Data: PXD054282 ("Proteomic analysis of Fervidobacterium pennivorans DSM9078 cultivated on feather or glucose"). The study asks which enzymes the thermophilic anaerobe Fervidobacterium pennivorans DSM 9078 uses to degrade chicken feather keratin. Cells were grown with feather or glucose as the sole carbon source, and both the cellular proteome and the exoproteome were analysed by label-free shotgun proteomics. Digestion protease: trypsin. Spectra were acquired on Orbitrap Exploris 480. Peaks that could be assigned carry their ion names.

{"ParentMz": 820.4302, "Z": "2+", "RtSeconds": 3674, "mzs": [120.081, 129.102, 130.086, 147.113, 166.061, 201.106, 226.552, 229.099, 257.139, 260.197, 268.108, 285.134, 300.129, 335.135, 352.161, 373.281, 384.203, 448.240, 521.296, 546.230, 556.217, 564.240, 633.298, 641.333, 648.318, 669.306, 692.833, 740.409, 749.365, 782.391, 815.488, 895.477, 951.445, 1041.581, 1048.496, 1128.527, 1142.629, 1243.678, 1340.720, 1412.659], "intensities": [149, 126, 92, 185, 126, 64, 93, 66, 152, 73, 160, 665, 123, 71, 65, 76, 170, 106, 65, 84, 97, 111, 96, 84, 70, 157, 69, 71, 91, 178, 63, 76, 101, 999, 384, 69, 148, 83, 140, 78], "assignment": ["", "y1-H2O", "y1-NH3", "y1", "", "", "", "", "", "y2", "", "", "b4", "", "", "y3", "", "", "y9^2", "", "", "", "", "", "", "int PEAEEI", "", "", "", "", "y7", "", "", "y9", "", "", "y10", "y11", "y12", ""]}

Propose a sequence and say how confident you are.
GANGPTTPEAEEILIK
Confidence: secure

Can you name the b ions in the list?
b4.

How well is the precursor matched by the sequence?
The m/z calculates to 820.4305, so the error is -0.4 ppm.